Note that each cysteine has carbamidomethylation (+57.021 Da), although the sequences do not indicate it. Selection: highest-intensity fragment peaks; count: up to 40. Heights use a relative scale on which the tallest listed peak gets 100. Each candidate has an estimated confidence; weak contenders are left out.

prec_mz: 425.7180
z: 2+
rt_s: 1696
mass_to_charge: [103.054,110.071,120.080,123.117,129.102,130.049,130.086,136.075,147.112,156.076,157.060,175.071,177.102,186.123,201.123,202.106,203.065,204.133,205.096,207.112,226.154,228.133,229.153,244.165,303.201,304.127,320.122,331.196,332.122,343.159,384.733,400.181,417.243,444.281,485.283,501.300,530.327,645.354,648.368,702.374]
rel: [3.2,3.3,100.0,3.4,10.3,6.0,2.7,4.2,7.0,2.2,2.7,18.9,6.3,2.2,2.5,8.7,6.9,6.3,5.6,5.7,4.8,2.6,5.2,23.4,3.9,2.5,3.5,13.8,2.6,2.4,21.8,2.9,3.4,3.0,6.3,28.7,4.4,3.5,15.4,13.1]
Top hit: DSFGISPK
Confidence: 99%
Chemical formula: C38H59N9O13 | Error: -2.1 ppm | Bonds covered: 6 of 7 | Stretches of unproven order: D1-S2
Ions assigned:
- 120.08: F immonium
- 129.10: y1-H2O
- 130.09: y1-NH3
- 147.11: y1
- 175.07: a2
- 177.10: int(FG-CO)
- 201.12: int(IS)
- 203.07: b2
- 205.10: int(FG)
- 226.15: y2-H2O
- 244.17: y2
- 331.20: y3
- 332.12: b3-H2O
- 444.28: y4
- 501.30: y5
- 648.37: y6

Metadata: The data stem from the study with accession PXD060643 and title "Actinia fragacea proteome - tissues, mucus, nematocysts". The sample originates from Actinia fragacea. Recorded for this sample: extract: SDT buffer protein extract, trypsin digest. The enzyme used for digestion was trypsin. MS/MS on Q Exactive HF, fragmentation by HCD.